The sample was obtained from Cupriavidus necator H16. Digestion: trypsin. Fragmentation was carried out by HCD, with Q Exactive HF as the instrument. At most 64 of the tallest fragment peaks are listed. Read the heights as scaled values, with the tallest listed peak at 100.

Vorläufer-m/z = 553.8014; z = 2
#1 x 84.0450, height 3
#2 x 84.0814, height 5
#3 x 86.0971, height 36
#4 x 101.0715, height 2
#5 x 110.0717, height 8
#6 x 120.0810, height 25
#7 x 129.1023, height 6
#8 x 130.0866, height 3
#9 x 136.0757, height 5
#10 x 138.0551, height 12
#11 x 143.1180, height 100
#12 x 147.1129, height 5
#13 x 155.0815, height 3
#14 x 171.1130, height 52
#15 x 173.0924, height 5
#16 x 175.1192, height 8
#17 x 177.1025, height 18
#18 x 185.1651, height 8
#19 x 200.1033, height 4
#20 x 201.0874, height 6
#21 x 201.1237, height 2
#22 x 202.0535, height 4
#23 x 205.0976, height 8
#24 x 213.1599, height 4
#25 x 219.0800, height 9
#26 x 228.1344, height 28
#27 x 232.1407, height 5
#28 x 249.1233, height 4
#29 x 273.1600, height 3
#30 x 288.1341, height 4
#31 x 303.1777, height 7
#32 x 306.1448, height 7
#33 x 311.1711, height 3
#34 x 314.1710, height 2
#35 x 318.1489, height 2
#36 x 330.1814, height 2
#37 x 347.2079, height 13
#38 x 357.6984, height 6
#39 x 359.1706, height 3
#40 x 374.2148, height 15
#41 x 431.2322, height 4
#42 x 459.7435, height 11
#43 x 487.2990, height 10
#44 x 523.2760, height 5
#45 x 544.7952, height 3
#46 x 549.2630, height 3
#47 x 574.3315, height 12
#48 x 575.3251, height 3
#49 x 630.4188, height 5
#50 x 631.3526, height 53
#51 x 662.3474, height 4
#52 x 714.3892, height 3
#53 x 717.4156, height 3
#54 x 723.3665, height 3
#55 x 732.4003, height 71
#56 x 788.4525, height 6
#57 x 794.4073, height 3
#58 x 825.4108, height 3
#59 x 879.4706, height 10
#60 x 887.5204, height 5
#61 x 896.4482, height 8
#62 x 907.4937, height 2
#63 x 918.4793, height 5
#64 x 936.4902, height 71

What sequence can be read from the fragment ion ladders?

The precursor m/z of 553.8014 at charge 2+ translates to a neutral mass of 1105.588 Da.

y series (read from the C-terminus; start 19.018, water plus a proton):
y1 175.1192: +156.1014 = R
y2 232.1407: +57.0215 = G
y3 303.1777: +71.0370 = A
y4 374.2148: +71.0371 = A
y5 487.2990: +113.0842 = L/I
y6 574.3315: +87.0325 = S
y7 631.3526: +57.0211 = G
y8 732.4003: +101.0477 = T
y9 879.4706: +147.0703 = F
y10 936.4902: +57.0196 = G
Delta (MH+ - last y): 170.11 = possibly A + V, or G + L/I

b series from the N-terminal end, starting value H+ (1.007):
b2 171.1130: +170.1057 = possibly A + V, or G + L/I
b3 228.1344: +57.0214 = G

So far the sequence reads <gap 170.1057>GFTGSLAAGR, with masses in place of the unread parts. Each L may be isoleucine.

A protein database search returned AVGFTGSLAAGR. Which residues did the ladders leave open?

Gap 170.1057 -> AV (170.106)
Its calculated mass is 1105.588 Da, and the precursor gives 1105.588.

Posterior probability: 99%
Fragment annotation: {"y1": 175.1192, "y2": 232.1407, "y3": 303.1777, "y4": 374.2148, "y5": 487.2990, "y6": 574.3315, "y7": 631.3526, "y8": 732.4003, "y9": 879.4706, "y10": 936.4902, "b2": 171.1130, "b3": 228.1344, "y8-H2O": 714.3892, "y8-H2O++": 357.6984, "y9-H2O++": 431.2322, "y10-H2O": 918.4793, "y10-H2O++": 459.7435, "a2": 143.1180, "precursor-H2O++": 544.7952, "int GF-CO": 177.1025, "int AAG": 200.1033, "int SL": 201.1237, "int GF": 205.0976, "int FT": 249.1233, "int GFT-H2O": 288.1341, "int GFT": 306.1448, "imm L/I": 86.0971, "imm F": 120.0810}